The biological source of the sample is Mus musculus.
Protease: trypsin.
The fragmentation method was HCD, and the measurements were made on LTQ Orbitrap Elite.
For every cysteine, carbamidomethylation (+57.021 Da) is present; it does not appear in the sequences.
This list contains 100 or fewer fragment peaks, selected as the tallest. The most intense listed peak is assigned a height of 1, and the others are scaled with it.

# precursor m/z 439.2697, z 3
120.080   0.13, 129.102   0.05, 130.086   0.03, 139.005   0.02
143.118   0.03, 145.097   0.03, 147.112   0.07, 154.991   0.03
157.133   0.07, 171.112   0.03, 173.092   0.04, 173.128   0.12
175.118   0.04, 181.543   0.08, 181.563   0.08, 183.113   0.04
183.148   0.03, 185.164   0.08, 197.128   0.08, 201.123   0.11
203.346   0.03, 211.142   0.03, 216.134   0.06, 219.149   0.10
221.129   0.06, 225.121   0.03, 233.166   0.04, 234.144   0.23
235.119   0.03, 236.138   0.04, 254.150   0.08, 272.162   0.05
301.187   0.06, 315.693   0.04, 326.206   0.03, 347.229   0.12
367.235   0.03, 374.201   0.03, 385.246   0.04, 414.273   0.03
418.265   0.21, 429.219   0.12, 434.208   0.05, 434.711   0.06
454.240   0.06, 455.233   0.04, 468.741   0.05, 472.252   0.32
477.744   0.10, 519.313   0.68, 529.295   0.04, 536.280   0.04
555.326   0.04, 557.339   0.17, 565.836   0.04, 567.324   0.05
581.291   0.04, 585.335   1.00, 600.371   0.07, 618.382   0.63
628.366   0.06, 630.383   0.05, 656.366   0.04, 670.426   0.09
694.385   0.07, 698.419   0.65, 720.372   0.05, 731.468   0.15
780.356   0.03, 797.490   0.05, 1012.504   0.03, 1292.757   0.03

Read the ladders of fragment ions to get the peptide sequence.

The precursor appears at m/z 439.2697 with charge 3+; its neutral mass is 1314.787 Da.

y series, C-terminal residue first, counted from water plus a proton (19.018):
y1 147.112: +128.094 = K
y2 234.144: +87.032 = S
y3 347.229: +113.085 = L/I
y4 418.265: +71.036 = A
y5 519.313: +101.048 = T
y6 618.382: +99.069 = V
y7 731.468: +113.086 = L/I
Spacing between the final y ion and MH+: 584.33 = a gap that this step does not resolve

b ions: N-terminus first, starting mass one proton (1.007):
b? 472.252: +471.245 = a gap that this step does not resolve
b? 585.335: +113.083 = L/I
b? 698.419: +113.084 = L/I
b? 797.490: +99.071 = V

Partial sequence: (471.245 Da)LLVTALSK. Mass does not tell L from I, so L stands for either.

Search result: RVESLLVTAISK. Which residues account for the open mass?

471.245: RVES, 471.244 by calculation
Its calculated mass is 1314.787 Da, and the precursor gives 1314.787.

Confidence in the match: almost certain
Peak labels: 585.34 = b5, 519.31 = y5, 698.42 = b6, 618.38 = y6, 472.25 = b4, 234.14 = y2, 418.27 = y4, 557.34 = a5, 731.47 = y7, 120.08 = b2-NH3++, 347.23 = y3, 201.12 = y4-NH3++, 670.43 = a6, 254.15 = int(VTA-H2O), 147.11 = y1, 600.37 = y6-H2O, 454.24 = b4-H2O, 216.13 = y2-H2O, 797.49 = b7, 567.32 = b5-H2O, 272.16 = int(VTA), 129.10 = y1-H2O, 385.25 = int(LVTA), 173.09 = int(TA), 130.09 = y1-NH3, 145.10 = int(TA-CO)